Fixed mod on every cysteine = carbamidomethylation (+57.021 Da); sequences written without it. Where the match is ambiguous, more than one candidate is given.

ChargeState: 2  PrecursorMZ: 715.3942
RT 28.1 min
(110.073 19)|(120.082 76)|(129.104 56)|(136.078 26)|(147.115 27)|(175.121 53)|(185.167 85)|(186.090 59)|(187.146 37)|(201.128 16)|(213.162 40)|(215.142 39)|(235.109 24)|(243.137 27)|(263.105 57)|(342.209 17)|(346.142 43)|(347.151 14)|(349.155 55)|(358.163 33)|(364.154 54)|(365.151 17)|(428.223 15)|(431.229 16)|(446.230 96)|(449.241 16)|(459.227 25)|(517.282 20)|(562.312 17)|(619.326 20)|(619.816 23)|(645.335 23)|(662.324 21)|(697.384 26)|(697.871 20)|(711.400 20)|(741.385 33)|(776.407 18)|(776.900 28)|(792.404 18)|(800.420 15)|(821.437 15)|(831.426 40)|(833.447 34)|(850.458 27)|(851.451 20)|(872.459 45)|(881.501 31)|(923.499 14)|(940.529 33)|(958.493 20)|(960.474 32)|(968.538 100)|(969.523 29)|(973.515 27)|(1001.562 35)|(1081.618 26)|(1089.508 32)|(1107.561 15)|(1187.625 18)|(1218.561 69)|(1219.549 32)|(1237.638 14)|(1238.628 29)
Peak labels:
175.121 → y1
711.400 → y6
881.501 → y8
968.538 → y9
1081.618 → y10
186.090 → b2
349.155 → b3
1237.638 → b12-18
1238.628 → b12-17
619.326 → b12-18^2+
619.816 → b12-17^2+
110.073 → Imm-H
136.078 → Imm-Y
Top hit: ANYISGIQTIGHR
Conf.: near certain, 99%
Also possible: n/a
Monoisotopic mass: 1428.7474 Da | Precursor mass error: +18.5 ppm | Cleavages seen: 6 of 12 | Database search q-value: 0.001 | Protein match: Splicing factor 3B subunit 3 (SF3B3, Q15393) | Residues: 987-999 | Protein's organism: Homo sapiens | Measured neutral mass: 1428.774 Da | Order not shown by the fragments: A1-N2, G6-I7, Q8-H12

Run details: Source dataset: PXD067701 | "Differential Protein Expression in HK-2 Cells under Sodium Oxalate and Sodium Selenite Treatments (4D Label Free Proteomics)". Material from Homo sapiens was analysed. Sample details: strain: HK-2; material: cells; treatment: sodium oxalate. Protein cleavage by trypsin. How were the spectra acquired? On Q Exactive, using HCD.